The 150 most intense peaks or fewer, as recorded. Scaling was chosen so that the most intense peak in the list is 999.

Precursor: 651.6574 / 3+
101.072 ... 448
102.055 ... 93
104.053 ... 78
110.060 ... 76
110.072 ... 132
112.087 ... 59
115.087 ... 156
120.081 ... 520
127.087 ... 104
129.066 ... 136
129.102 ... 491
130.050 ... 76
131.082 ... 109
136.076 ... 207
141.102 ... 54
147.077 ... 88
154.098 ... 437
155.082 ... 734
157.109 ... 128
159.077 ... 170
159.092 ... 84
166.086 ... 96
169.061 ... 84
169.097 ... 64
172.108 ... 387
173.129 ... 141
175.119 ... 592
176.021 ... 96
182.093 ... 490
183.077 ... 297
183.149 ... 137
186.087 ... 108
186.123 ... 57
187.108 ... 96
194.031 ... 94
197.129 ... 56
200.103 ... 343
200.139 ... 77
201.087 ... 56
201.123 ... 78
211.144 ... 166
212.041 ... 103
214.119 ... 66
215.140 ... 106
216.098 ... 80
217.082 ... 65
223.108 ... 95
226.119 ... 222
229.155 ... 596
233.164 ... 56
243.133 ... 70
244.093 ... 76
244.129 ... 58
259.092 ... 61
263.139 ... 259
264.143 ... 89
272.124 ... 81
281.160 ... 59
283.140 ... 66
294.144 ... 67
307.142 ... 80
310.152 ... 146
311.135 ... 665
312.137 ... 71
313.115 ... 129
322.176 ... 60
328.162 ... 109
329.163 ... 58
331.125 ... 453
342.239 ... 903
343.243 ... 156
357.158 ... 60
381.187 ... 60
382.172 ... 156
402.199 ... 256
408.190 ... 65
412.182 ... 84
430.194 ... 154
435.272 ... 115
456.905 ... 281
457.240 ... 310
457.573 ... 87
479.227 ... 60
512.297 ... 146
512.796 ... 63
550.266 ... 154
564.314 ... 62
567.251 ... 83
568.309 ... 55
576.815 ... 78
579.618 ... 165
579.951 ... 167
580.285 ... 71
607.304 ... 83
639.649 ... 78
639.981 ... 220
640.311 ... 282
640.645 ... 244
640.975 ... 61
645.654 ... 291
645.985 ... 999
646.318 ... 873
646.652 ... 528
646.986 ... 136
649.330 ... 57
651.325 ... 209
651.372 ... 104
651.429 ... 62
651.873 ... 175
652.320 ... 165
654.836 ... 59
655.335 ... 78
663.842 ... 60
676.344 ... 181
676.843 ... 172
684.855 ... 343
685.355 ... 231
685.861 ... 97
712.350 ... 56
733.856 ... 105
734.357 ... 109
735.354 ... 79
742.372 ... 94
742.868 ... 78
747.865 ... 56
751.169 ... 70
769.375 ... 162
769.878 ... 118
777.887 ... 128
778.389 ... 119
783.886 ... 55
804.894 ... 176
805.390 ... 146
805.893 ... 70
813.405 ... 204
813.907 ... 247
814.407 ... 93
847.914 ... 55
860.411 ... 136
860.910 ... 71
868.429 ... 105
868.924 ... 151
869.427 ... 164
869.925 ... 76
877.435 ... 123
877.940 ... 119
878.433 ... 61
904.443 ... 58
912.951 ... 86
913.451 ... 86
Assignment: QAQAADSEEFRREFIR (confidence 99%)
PTMs: none; Elemental formula: C83H129N27O28; Precursor error: +0.2 ppm; Intensity explained: 48%; Bond coverage: 11 of 15; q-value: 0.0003; Measured neutral mass: 1951.950 Da; Order taken from the database: S7-E8, F10-R12, F14-I15
Fragment annotation:
101.072	a1
102.055	E immonium
112.087	R-NH3 immonium
120.081	F immonium
157.109	y1-H2O
172.108	a2
175.119	y1
182.093	b2-H2O
183.077	b2-NH3
200.103	b2
217.082	internal SE
259.092	internal EE
310.152	b3-H2O
311.135	b3-NH3
312.137	b3-NH3+i
328.162	b3
381.187	b4-H2O
382.172	b4-NH3
435.272	y3
512.297	y7^2
512.796	y7^2+i
564.314	y4
567.251	b6-H2O
568.309	y8-NH3^2
576.815	y8^2
645.654	p-H2O^3
645.985	p-NH3^3
646.318	p-NH3^3+i
646.652	p-NH3^3+2i
646.986	p-NH3^3+3i
676.344	y10-NH3^2
676.843	y10-NH3^2+i
684.855	y10^2
685.355	y10^2+i
685.861	y10^2+2i
733.856	y11-NH3^2
734.357	y11-NH3^2+i
742.372	y11^2
742.868	y11^2+i
769.375	y12-NH3^2
769.878	y12-NH3^2+i
777.887	y12^2
778.389	y12^2+i
804.894	y13-NH3^2
805.390	y13-NH3^2+i
805.893	y13-NH3^2+2i
813.405	y13^2
813.907	y13^2+i
814.407	y13^2+2i
868.429	y14-H2O^2
868.924	y14-NH3^2
869.427	y14-NH3^2+i
869.925	y14-NH3^2+2i
877.435	y14^2
877.940	y14^2+i
904.443	y15-NH3^2
912.951	y15^2
913.451	y15^2+i
Apparently also in the isolation window: GQWTKETDEMTVAATC(cam)K, 3+, precursor 652.63. Ions: b2 186.087, y2 307.142, y3 408.190, y4 479.227, y5 550.266, y6 649.330

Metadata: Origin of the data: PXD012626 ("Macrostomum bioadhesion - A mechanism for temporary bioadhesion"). The biological material was derived from Macrostomum lignano. Recorded for this sample: strain: DV1. Cleavage enzyme: trypsin. Measured on Q Exactive (HCD).